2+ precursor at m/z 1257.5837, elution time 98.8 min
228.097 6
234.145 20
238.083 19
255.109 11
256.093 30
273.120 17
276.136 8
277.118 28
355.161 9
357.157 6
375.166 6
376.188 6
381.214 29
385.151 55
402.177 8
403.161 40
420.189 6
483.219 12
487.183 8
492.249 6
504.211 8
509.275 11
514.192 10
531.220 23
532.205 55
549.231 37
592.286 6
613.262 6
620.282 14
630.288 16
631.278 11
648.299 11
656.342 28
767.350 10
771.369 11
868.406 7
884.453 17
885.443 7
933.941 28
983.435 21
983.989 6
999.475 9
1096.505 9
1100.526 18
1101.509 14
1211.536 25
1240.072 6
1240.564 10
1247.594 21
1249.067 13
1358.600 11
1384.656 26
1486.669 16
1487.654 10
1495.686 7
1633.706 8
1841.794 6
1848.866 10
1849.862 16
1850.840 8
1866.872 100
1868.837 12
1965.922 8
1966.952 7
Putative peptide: [Carbamidomethyl]-QSFEVPEQQHFTDLDFQFSK (50%); else none of these (50%)
Assignments:
y2: 234.145
b2-H2O: 255.109
b2-NH3: 256.093
b2: 273.120
internal FQ: 276.136
internal FE: 277.118
internal PEQ: 355.161
internal FEV: 376.188
y3: 381.214
b3-H2O: 402.177
b3-NH3: 403.161
b3: 420.189
internal PEQQ: 483.219
y4-NH3: 492.249
y4: 509.275
b4-H2O: 531.220
b4-NH3: 532.205
b4: 549.231
internal PEQQH: 620.282
b5-H2O: 630.288
b5-NH3: 631.278
b5: 648.299
y5: 656.342
internal PEQQHF: 767.350
y6: 771.369
y7: 884.453
y15^2+: 933.941
y8: 999.475
y9: 1100.526
y10: 1247.594
precursor-NH3^2+: 1249.067
y11: 1384.656
y12-NH3: 1495.686
b15-NH3: 1841.794
y15-H2O: 1848.866
y15-H2O isotope: 1849.862
y15: 1866.872
y16: 1965.922

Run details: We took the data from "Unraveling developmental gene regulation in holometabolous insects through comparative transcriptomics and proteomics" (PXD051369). Material from Bombyx mori was analysed. Sample details: material: whole animal; time: egg, freshly laid (white); stage: egg. For digestion, trypsin was used. Instrument: Orbitrap Exploris 480; fragmentation: HCD.